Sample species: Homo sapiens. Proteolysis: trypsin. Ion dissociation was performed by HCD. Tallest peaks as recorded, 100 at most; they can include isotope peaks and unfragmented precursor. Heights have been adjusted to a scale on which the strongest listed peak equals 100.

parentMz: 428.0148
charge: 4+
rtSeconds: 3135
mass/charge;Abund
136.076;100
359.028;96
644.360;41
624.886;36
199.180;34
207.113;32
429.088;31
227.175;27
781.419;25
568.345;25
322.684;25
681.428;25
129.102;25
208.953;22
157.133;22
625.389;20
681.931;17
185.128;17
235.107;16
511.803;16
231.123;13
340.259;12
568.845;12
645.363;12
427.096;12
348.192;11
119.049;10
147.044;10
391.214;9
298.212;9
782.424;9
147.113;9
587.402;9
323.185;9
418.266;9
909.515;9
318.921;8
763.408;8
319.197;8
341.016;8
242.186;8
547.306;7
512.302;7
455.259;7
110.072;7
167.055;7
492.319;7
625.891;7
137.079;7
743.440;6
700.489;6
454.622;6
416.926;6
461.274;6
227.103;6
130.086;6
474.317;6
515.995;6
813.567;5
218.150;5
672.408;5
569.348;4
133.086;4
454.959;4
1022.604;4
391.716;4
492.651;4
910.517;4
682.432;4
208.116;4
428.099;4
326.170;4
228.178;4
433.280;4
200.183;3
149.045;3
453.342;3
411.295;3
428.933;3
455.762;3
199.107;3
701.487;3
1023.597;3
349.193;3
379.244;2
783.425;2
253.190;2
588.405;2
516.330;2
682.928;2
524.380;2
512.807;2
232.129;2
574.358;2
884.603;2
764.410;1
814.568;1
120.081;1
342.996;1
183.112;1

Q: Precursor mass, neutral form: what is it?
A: The expression (m/z − 1.00728) × 4 evaluates to 1708.030 Da.

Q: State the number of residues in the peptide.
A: The peptide has 15 residues.

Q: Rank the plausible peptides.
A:
#1 YALLLLLKHPEVTAK - firm, 99%

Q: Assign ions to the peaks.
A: 110.07: imm H | 129.10: y1-H2O | 130.09: y1-NH3 | 136.08: imm Y | 137.08: imm Y 13C | 147.11: y1 | 157.13: int. AL-CO | 185.13: int. AL | 199.11: int. PE-CO | 199.18: int. LL-CO | 200.18: int. LL-CO 13C | 207.11: a2 | 208.12: a2 13C | 218.15: y2 | 227.10: int. PE | 227.18: int. LL | 228.18: int. LL 13C | 235.11: b2 | 242.19: int. LK | 298.21: int. ALL | 319.20: y3 | 322.68: y6(2+) | 323.19: y6(2+) 13C | 326.17: int. PEV | 340.26: int. LLL | 348.19: b3 | 349.19: b3 13C | 379.24: int. LKH | 391.21: y7(2+) | 391.72: y7(2+) 13C | 411.30: int. ALLL | 416.93: y11(3+) | 418.27: y4 | 433.28: a4 | 453.34: int. LLLL | 454.62: y12(3+) | 454.96: y12(3+) 13C | 455.26: y8(2+) | 455.76: y8(2+) 13C | 461.27: b4 | 492.32: y13(3+) | 492.65: y13(3+) 13C | 511.80: y9(2+) | 512.30: y9(2+) 13C | 512.81: y9(2+) 13C2 | 516.00: y14(3+) | 516.33: y14(3+) 13C | 547.31: y5 | 568.35: y10(2+) | 568.85: y10(2+) 13C | 569.35: y10(2+) 13C2 | 574.36: b5 | 624.89: y11(2+) | 625.39: y11(2+) 13C | 625.89: y11(2+) 13C2 | 644.36: y6 | 645.36: y6 13C | 681.43: y12(2+) | 681.93: y12(2+) 13C | 682.43: y12(2+) 13C2 | 682.93: y12(2+) 13C3 | 763.41: y7-H2O | 764.41: y7-H2O 13C | 781.42: y7 | 782.42: y7 13C | 783.43: y7 13C2 | 909.52: y8 | 910.52: y8 13C | 1022.60: y9

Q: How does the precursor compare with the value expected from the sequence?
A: Compared with the calculated m/z (428.0145), the error amounts to +0.8 ppm.